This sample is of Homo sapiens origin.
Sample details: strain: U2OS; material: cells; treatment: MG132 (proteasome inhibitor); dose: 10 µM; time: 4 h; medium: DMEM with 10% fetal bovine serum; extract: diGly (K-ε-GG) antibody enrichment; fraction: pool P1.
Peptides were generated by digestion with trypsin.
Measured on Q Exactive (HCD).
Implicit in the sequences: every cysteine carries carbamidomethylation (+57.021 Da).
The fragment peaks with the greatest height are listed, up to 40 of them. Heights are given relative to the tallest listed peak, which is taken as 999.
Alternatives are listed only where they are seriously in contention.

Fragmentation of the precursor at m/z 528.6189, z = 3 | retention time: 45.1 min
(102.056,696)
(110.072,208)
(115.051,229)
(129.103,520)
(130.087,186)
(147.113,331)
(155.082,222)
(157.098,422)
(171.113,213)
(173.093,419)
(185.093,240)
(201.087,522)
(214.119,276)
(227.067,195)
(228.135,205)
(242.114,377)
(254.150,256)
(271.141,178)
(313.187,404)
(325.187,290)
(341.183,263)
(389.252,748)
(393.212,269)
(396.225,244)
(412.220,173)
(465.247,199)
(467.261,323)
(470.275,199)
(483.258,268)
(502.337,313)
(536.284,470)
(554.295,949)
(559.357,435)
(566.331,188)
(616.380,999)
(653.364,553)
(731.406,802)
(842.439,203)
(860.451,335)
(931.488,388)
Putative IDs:
#1 SPGVAAAVAEDGGLK[GG]K (prob. 0.99)
Modifications: a diglycine remnant of ubiquitin on K15
Calculated monoisotopic mass: 1582.8315 Da
Error: +2.1 ppm
Bonds covered: 14 of 15
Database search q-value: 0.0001
Protein: DCN1-like protein 5 (DCUN1D5, Q9BTE7)
Position in protein: 9-24
Neutral mass: 1582.835 Da
Peak assignments: 102.056 [imm. E], 115.051 [int. GG], 129.103 [y1-H2O], 130.087 [y1-NH3], 147.113 [y1], 155.082 [int. PG], 157.098 [a2], 171.113 [int. VA], 173.093 [int. AE-CO], 185.093 [b2], 201.087 [int. AE], 214.119 [a3], 228.135 [int. GVA], 242.114 [b3], 254.150 [int. PGV], 313.187 [a4], 325.187 [int. PGVA], 341.183 [b4], 389.252 [y2], 396.225 [int. PGVAA], 412.220 [b5], 465.247 [b6-H2O], 467.261 [y14(3+)], 470.275 [int. GGLK[GG]], 483.258 [b6], 502.337 [y3], 536.284 [b7-H2O], 554.295 [b7], 559.357 [y4], 616.380 [y5], 653.364 [b8], 731.406 [y6], 842.439 [y7-H2O], 860.451 [y7], 931.488 [y8]